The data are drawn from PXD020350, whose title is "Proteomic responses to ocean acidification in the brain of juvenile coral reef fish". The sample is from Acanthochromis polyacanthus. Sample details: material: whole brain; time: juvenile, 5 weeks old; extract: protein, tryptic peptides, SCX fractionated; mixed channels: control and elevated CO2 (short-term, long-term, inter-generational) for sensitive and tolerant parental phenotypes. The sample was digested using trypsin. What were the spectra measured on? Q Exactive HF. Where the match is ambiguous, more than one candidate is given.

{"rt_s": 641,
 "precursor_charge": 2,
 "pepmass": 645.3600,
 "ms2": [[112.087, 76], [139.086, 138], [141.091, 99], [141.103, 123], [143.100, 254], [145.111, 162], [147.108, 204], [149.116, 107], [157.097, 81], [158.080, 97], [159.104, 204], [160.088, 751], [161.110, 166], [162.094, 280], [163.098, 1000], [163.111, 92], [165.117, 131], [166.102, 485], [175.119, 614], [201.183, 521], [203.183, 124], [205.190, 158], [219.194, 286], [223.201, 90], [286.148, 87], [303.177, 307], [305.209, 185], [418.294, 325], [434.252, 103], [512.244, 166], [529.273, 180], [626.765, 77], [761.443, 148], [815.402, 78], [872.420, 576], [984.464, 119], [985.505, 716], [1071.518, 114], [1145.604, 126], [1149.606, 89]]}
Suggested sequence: (itraq8)-IGSAQPEQR
Reliability: 0.99
Other contenders: none in contention
Modifications: an iTRAQ 8-plex tag on the N-terminus
Formula: C47[13C]7H92N17[15N]O18
Precursor mass error: +1.0 ppm
Bonds covered: 5 of 8
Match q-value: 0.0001
Stretches of unproven order: S3-Q5, P6-E7
Assigned peaks: 175.119 is y1; 303.177 is y2; 529.273 is y4; 815.402 is y7; 872.420 is y8; 418.294 is b1; 761.443 is b5; 286.148 is y2-NH3; 512.244 is y4-NH3; 112.087 is Imm-R-NH3